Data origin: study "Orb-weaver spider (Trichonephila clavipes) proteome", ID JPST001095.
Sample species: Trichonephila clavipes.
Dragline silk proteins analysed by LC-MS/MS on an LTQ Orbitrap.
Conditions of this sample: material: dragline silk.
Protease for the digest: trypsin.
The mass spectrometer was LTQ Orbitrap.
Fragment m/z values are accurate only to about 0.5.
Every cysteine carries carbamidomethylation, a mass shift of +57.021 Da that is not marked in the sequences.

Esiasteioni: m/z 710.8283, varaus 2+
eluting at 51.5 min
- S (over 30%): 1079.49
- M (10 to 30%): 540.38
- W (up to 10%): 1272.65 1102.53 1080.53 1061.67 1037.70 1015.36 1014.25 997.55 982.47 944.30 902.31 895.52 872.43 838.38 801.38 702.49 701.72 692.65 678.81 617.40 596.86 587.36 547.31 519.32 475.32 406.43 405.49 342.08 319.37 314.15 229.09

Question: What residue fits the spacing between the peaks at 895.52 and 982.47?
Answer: The observed gap, 86.95, agrees with the residue mass of serine (S), 87.03.

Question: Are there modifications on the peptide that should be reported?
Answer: Yes, the peptide has oxidation on M9.

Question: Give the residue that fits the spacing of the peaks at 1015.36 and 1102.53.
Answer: The two peaks differ by 87.17; this matches serine (S), residue mass 87.03.

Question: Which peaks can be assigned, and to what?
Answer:
m/z 519.32: y5
m/z 895.52: y9
m/z 982.47: y10
m/z 1079.49: y11
m/z 540.38: y11 2+
m/z 596.86: y12 2+
m/z 229.09: b3
m/z 342.08: b4
m/z 902.31: b10
m/z 1015.36: b11
m/z 1102.53: b12
m/z 314.15: a4
m/z 701.72: prec-H2O 2+
m/z 1080.53: y11 13C

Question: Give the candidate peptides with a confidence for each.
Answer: GGNIPSGGM(ox)DISSGR
Match probability: 0.99
Also possible: none found